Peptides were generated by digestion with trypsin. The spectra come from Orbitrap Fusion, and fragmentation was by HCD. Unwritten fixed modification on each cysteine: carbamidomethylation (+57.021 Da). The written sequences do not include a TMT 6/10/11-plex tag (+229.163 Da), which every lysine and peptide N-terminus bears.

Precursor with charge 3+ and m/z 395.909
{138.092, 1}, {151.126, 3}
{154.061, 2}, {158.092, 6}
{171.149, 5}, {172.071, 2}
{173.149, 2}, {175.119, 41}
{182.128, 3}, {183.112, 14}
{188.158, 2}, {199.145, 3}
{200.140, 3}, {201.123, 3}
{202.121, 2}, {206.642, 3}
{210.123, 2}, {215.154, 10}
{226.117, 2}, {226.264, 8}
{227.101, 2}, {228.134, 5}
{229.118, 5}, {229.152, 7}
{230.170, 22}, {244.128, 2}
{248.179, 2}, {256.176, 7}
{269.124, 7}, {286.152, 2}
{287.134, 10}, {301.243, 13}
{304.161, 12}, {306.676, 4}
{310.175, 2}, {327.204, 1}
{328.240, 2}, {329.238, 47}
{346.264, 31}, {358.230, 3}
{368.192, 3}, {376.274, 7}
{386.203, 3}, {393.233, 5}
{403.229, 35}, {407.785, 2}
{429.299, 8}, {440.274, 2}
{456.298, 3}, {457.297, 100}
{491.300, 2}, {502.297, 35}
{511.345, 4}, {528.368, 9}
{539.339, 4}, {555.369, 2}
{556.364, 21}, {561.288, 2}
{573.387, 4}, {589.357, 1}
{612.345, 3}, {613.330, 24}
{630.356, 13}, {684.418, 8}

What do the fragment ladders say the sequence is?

The neutral mass is 1184.705 Da for the 3+ precursor at m/z 395.909.

y series (read from the C-terminus; start 19.018, water plus a proton):
y1 175.119: +156.101 = R
y2 304.161: +129.042 = E
y3 403.229: +99.068 = V
y4 502.297: +99.068 = V
y5 630.356: +128.059 = Q
From the end of the y ladder to the whole peptide (MH+): 555.36 = an unresolved gap

b ladder, read from the N-terminal end, beginning with a proton (1.007):
b1 329.238: +328.231 = V with the terminal +229.16
b2 457.297: +128.059 = Q
b3 556.364: +99.067 = V
b4 684.418: +128.054 = Q

The peptide comes out as VQVQVVER, calculated mass 1184.708 Da.

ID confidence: 0.99
Peak assignments: y1 = 175.119, y2 = 304.161, y3 = 403.229, y3(2+) = 202.121, y4 = 502.297, y5 = 630.356, b1 = 329.238, b2 = 457.297, b3 = 556.364, b4 = 684.418, y1-NH3 = 158.092, y2-H2O = 286.152, y2-NH3 = 287.134, y3-NH3 = 386.203, y5-H2O = 612.345, y5-NH3 = 613.330, y5-H2O(2+) = 306.676, b2-NH3 = 440.274, b3-NH3 = 539.339, a1 = 301.243, a2 = 429.299, a3 = 528.368, VV-CO internal = 171.149, VV internal = 199.145, QV-CO internal = 200.140, VE-CO internal = 201.123, QV internal = 228.134, VE internal = 229.118, VQV internal = 327.204, tag ion = 230.170